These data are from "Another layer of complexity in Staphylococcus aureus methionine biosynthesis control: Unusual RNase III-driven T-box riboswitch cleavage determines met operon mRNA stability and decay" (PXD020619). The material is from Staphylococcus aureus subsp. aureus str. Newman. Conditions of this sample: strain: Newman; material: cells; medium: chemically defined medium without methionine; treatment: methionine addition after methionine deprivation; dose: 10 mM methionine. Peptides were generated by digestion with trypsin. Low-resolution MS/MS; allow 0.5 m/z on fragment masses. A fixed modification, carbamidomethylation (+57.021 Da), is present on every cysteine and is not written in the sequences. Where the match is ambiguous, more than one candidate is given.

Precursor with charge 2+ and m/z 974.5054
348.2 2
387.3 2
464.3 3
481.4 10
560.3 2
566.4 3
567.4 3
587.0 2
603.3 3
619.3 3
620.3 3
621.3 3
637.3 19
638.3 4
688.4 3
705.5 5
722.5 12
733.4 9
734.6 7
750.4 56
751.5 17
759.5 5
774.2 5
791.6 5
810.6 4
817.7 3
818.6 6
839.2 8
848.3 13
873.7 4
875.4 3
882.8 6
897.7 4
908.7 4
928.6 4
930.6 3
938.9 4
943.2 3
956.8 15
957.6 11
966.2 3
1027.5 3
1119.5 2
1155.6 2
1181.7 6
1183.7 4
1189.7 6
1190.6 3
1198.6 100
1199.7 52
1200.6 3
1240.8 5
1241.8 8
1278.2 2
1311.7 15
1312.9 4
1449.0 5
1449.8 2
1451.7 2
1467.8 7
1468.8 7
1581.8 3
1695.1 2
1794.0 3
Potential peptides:
1) ALSNNHIPENVYDNLVK[Label:13C(6)15N(2)] (99%)
Monoisotopic mass: 1946.9941 Da | Error: +1.1 ppm | Intensity explained: 67% | Bonds covered: 7 of 16 | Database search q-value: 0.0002 | Protein: Oligopeptidase F (NWMN_0870, A0A0H3KBV6) | Protein positions: 261-277 | Taxon: Staphylococcus aureus | Residues the ladder does not order: A1-H6, P8-V11, Y12-D13
Assigned peaks: y4 (481.4); y6 (759.5); y10 (1198.6); y11 (1311.7); b6 (637.3); b7 (750.4); b11 (1189.7); b13 (1467.8); b14 (1581.8); b15++ (848.3); b16 (1794.0); y4-NH3 (464.3); y10-NH3 (1181.7); b6-H2O (619.3); b6-NH3 (620.3); b7-NH3 (733.4); a7 (722.5); b6 isotope (638.3); b7 isotope (751.5); b11 isotope (1190.6); y10 isotope (1199.7); b13 isotope (1468.8)